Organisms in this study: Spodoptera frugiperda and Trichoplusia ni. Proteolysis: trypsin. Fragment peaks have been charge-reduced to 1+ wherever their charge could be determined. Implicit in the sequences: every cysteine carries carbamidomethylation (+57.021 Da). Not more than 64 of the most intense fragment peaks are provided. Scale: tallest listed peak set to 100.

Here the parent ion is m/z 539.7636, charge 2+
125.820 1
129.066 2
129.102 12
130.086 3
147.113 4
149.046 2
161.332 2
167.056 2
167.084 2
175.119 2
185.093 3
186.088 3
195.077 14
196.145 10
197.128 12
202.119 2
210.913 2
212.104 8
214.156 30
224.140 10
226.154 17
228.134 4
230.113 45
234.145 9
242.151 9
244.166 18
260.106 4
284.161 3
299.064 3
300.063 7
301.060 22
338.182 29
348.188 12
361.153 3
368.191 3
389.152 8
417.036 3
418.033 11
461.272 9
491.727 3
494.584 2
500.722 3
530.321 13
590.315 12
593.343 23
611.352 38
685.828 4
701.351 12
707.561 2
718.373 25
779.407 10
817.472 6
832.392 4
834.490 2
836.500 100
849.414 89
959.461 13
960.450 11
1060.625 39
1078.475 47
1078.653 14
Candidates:
- TQMQELNSK	very strong, 99%
Mods: none | Molecular formula: C43H75N13O17S | Theoretical neutral mass: 1077.5125 Da | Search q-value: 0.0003 | Order taken from the database: T1-Q2
Peak assignments:
147.113 y1
234.145 y2
348.188 y3
461.272 y4
590.315 y5
718.373 y6
849.414 y7
230.113 b2
361.153 b3
129.102 y1-18
130.086 y1-17
701.351 y6-17
832.392 y7-17
959.461 y8-18
960.450 y8-17
212.104 b2-18
202.119 a2
389.152 int. MQE